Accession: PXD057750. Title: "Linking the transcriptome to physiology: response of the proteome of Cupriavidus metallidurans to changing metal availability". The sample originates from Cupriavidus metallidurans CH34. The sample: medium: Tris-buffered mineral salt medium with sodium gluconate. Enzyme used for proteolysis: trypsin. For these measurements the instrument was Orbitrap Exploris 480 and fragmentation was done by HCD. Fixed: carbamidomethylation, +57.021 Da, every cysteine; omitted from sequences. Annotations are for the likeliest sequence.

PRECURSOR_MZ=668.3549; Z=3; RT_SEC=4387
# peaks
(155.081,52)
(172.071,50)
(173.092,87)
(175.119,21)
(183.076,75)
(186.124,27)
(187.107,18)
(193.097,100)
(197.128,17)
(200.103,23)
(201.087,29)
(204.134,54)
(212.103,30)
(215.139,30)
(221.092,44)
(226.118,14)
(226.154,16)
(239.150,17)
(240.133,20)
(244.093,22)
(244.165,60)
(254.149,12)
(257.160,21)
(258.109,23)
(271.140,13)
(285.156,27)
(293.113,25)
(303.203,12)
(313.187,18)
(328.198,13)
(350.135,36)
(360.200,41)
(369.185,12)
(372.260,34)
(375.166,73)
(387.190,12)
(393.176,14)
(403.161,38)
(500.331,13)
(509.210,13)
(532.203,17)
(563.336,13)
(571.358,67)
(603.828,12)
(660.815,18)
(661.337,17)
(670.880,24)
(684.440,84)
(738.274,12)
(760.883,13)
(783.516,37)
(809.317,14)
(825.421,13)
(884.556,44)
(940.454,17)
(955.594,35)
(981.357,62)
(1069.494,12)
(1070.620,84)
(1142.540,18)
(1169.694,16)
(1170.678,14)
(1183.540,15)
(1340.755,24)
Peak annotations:
- 244.165: y2
- 372.260: y3
- 571.358: y5
- 684.440: y6
- 783.516: y7
- 884.556: y8
- 955.594: y9
- 1070.620: y10
- 1169.694: y11
- 1340.755: y13
- 670.880: y13²⁺
- 201.087: b2
- 258.109: b3
- 226.154: y2-H2O
- 183.076: b2-H2O
- 403.161: b4-H2O
- 532.203: b5-H2O
- 173.092: a2
- 172.071: internal GN
- 193.097: internal GY-CO
- 200.103: internal AQ
- 221.092: internal GY
- 257.160: internal QK
- 271.140: internal GNV
- 285.156: internal IGN
- 293.113: internal YE
- 313.187: internal IAQ
- 328.198: internal AQK
- 350.135: internal GYE
- 387.190: internal VDAT
Peptide matches:
1. EAGYEIGNVDATVIAQKPK	confident, 99%
Formula: C88H143N23O30; Monoisotopic mass: 2002.0371 Da; Error: +2.9 ppm; Backbone bonds with an ion: 12 of 18; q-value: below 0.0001; Source protein: 2-C-methyl-D-erythritol 2,4-cyclodiphosphate synthase (ispF, Q1LLZ4); Residues the ladder does not order: E1-A2, Y4-I6, G7-N8, A15-Q16, P18-K19